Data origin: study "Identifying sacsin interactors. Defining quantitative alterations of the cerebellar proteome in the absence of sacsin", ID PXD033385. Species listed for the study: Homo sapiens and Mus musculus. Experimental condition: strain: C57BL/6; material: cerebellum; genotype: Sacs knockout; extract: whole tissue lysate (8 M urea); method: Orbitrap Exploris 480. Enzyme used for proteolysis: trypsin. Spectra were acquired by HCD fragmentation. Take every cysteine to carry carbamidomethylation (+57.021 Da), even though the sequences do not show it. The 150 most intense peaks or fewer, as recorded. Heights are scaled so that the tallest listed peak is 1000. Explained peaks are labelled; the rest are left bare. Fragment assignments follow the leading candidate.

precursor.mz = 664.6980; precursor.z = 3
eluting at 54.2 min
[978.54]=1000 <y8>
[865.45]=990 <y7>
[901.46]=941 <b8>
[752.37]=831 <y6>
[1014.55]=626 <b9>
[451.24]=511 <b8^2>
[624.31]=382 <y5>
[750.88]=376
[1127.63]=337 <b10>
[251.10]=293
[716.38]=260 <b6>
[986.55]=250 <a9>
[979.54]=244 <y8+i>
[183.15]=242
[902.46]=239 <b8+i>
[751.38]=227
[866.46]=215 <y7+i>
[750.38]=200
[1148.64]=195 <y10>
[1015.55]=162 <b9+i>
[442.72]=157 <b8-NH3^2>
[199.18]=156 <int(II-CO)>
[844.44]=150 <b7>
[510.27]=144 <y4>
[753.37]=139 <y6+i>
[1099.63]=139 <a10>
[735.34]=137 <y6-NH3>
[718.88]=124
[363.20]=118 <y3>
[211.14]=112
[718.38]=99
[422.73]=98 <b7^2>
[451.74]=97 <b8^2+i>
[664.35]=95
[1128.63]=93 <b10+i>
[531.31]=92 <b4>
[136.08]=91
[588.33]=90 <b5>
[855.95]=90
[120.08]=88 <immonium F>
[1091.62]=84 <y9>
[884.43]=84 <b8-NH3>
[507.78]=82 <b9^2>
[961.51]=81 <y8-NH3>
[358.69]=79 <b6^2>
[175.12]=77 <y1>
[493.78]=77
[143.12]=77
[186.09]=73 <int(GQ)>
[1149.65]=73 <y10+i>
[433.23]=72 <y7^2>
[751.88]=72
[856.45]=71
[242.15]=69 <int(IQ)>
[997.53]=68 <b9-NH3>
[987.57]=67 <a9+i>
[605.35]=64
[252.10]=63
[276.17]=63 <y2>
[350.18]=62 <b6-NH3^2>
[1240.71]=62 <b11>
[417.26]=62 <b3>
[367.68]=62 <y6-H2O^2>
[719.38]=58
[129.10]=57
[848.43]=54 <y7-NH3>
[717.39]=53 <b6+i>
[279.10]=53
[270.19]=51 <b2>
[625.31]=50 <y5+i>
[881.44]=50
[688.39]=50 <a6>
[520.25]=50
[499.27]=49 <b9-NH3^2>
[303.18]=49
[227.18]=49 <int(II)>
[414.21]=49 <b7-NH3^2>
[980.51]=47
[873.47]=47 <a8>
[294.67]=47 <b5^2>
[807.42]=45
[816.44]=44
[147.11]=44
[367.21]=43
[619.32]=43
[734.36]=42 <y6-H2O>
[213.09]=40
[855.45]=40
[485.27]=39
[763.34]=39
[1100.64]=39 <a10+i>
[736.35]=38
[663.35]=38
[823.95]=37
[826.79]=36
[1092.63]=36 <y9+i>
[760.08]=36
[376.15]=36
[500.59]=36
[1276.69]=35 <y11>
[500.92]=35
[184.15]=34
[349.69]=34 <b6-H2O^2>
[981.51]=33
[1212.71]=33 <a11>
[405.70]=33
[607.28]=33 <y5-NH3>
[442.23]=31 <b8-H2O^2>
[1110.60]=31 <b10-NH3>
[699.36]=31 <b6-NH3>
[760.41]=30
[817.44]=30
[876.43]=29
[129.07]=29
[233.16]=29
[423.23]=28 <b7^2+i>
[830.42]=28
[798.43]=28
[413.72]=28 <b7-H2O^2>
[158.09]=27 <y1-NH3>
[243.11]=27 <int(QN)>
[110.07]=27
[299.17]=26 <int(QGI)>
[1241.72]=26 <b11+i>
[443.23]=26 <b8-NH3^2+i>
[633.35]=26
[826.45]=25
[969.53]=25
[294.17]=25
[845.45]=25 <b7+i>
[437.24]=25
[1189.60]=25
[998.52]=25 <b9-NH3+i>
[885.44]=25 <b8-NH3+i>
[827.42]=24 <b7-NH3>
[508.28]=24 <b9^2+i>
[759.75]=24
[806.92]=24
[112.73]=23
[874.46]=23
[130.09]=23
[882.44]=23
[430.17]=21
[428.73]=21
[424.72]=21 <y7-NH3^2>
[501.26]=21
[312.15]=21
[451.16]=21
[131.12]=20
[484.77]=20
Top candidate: RLFNGQQGIIIQNFSTR
Certainty: very strong, 99%
Molecular formula: C88H142N28O25 | Calculated monoisotopic mass: 1991.0701 Da | Error: +1.0 ppm | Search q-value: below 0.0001 | Source protein: Neuronal growth regulator 1 (Negr1, Q80Z24) | Residues whose order the peaks leave open: R1-L2